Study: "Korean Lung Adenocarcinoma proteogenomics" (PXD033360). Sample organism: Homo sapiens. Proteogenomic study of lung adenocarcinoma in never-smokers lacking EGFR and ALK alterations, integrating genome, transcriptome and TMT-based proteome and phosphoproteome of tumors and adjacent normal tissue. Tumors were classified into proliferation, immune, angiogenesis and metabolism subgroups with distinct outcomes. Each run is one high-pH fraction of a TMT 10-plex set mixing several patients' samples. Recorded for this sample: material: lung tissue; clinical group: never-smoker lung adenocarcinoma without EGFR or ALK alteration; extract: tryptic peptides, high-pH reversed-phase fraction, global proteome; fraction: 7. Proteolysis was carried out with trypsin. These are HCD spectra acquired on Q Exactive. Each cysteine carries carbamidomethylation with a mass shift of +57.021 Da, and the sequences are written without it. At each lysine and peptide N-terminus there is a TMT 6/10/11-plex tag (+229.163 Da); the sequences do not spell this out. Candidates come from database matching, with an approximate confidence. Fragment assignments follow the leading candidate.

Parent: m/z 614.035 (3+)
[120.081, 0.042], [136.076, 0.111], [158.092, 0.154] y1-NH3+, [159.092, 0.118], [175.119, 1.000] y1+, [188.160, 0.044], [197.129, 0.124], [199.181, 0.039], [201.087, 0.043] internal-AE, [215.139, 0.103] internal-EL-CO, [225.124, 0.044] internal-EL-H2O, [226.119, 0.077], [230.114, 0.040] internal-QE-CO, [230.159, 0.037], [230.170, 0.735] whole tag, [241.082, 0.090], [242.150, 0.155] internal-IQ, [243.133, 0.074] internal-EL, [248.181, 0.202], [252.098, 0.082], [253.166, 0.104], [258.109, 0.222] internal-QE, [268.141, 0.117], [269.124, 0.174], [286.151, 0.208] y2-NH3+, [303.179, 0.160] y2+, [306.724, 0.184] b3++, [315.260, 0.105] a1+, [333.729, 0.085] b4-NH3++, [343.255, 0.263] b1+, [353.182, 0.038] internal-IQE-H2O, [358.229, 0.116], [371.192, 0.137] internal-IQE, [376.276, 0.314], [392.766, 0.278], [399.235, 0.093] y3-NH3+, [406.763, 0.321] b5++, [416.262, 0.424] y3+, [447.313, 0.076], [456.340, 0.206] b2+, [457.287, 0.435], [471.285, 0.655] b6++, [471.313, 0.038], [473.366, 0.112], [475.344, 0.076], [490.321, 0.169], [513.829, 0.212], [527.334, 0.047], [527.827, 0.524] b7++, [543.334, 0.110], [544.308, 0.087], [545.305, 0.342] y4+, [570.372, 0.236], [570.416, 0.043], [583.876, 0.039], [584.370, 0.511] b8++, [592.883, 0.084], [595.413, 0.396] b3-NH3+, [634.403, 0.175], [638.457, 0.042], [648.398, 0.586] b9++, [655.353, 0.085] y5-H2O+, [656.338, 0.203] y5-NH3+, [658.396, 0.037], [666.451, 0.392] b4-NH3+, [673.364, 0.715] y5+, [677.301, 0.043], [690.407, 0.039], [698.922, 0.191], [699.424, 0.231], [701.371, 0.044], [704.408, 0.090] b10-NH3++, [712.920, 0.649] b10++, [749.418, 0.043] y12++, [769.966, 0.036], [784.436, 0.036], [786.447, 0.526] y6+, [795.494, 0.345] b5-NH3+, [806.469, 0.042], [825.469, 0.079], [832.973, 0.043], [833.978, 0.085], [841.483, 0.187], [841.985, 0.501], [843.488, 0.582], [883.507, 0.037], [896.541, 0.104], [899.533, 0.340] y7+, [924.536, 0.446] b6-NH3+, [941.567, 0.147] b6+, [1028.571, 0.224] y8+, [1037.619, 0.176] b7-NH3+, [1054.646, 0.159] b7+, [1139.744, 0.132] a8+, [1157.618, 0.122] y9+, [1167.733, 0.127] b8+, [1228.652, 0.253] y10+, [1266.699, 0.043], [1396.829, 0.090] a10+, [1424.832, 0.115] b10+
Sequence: LLRAEELIQEIQR [99%]
Monoisotopic mass: 1839.0781 Da; Backbone bonds with an ion: 12 of 12; Protein match: Rab GTPase-binding effector protein 2 (RABEP2, Q9H5N1); Position in protein: 170-182; Taxon: Homo sapiens; Observed mass: 1839.083 Da